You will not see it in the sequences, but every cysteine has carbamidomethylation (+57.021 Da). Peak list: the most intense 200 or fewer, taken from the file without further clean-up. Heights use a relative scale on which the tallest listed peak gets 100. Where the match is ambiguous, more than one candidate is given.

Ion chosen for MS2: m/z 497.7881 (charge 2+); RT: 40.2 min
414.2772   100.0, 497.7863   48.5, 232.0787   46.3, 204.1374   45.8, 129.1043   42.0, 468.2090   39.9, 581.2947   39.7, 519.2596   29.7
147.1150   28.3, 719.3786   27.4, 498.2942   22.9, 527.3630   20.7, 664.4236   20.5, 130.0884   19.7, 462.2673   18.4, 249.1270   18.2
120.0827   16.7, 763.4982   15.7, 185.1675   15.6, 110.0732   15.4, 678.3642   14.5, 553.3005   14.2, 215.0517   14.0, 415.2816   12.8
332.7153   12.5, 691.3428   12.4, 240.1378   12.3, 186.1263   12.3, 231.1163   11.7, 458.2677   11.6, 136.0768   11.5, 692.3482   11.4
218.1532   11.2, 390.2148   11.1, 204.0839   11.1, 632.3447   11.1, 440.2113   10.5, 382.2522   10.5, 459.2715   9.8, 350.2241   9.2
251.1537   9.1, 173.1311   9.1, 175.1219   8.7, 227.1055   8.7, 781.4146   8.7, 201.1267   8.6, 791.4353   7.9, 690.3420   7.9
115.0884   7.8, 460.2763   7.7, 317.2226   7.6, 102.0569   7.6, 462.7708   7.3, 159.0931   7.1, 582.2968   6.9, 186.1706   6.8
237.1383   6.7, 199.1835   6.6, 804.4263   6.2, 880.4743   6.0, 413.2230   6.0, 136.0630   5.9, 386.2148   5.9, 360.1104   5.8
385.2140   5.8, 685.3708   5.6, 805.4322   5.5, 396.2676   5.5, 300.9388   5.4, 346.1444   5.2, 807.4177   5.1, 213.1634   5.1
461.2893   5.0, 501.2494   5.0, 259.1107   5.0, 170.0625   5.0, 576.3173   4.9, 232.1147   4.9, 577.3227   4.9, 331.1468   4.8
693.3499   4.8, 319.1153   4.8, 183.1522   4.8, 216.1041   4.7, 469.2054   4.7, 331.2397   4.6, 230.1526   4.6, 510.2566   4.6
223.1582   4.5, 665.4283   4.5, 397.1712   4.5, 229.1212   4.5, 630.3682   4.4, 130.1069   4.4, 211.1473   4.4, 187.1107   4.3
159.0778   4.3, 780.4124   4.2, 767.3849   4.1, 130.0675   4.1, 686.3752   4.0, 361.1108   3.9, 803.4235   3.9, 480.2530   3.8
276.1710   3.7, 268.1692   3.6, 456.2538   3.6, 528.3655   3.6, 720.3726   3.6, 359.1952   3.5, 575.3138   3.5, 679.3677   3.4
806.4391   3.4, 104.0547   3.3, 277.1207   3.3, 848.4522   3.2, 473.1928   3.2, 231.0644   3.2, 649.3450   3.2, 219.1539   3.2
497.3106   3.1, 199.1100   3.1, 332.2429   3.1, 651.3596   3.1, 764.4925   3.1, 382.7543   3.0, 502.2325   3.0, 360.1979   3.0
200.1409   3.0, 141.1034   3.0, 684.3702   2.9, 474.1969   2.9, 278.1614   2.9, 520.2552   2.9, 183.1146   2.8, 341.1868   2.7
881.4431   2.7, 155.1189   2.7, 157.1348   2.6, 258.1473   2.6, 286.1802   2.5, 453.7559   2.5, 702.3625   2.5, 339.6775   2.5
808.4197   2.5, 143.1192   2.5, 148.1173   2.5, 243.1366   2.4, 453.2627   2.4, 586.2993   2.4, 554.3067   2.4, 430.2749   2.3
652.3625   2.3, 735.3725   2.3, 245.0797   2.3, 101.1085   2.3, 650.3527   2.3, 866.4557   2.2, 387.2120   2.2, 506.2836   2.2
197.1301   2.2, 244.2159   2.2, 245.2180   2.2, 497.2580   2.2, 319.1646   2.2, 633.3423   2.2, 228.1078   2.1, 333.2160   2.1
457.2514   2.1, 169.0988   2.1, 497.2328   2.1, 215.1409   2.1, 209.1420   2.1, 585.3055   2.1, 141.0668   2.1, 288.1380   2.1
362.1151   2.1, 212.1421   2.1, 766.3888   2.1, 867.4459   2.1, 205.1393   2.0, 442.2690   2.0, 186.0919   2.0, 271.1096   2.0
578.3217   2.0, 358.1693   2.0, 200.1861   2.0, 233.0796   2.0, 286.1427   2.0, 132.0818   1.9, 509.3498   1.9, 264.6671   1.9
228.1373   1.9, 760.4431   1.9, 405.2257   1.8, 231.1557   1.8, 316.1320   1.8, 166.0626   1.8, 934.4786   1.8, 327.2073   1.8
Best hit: [Gln->pyro-Glu]-QLNELPLGK
Certainty: 0.98
Calculated monoisotopic mass: 993.5495 Da
Error: +12.2 ppm
Explained intensity: 29%
Organism: Leuconostoc gelidum
Neutral mass: 993.562 Da
Order not fixed by the main ion series: L2-E4
Marked peaks: 101.1085 immonium K, 102.0569 immonium E, 129.1043 y1-H2O, 130.0884 y1-NH3, 130.1069 y1-H2O isotope, 147.1150 y1, 148.1173 y1 isotope, 186.1263 y2-H2O, 187.1107 y2-NH3, 197.1301 a2, 204.1374 y2, 205.1393 y2 isotope, 268.1692 int(PLG), 317.2226 y3, 396.2676 y4-H2O, 414.2772 y4, 415.2816 y4 isotope, 442.2690 y8^2, 497.7863 prec^2, 527.3630 y5, 528.3655 y5 isotope, 581.2947 b5, 582.2968 b5 isotope, 791.4353 b7
Looks chimeric with: TKEVPELDDELAK [z=3] - 218.1532 y2, 230.1526 b2, 331.2397 y3, 359.1952 b3, 458.2677 b4, 575.3138 y5, 684.3702 b6, 690.3420 y6, 803.4235 y7

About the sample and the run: Sample conditions: material: bacterial cells; medium: meat simulation medium; time: exponential growth phase. Peptides were generated by digestion with trypsin. Spectra were acquired by HCD fragmentation; the instrument was Q Exactive HF-X.